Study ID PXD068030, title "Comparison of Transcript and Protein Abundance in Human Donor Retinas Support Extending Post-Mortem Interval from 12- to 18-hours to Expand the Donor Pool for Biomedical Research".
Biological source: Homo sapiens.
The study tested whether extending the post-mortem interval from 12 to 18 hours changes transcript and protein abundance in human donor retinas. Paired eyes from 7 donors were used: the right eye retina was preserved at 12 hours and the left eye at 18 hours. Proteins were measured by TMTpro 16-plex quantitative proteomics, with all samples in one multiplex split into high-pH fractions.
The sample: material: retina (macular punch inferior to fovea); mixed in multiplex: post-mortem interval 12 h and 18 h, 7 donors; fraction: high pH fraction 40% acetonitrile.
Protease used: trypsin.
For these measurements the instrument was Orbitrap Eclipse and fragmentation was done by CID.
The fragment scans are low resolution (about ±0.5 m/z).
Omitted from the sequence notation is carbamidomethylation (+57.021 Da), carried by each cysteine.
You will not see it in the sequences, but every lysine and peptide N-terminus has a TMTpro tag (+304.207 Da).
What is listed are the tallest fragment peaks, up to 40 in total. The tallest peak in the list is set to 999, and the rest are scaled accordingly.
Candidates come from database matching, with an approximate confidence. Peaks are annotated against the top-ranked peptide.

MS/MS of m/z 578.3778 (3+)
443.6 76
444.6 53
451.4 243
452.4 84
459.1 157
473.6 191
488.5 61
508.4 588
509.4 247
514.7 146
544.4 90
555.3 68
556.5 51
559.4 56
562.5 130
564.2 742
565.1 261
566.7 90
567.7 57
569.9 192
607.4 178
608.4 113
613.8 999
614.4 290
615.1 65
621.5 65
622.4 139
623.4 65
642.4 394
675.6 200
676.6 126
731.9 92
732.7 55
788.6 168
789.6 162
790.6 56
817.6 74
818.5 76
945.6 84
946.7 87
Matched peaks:
451.4 → y1 +K
508.4 → y2 +G
607.4 → y3 +V
459.1 → y6++ +PIV
817.6 → b5
514.7 → b7++ +PI
564.2 → b8++ +V
613.8 → b9++ +V
452.4 → y1 M+1
Rank 1: NLLATPIVVGK, probability 99%
Chemical formula: C68[13C]14H143N15[15N]4O20
Error: +0.5 ppm
Matched intensity: 45%
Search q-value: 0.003
Protein match: Cone cGMP-specific 3',5'-cyclic phosphodiesterase subunit alpha' (PDE6C, P51160)
Protein positions: 178-188
Organism: Homo sapiens
Measured neutral mass: 1732.112 Da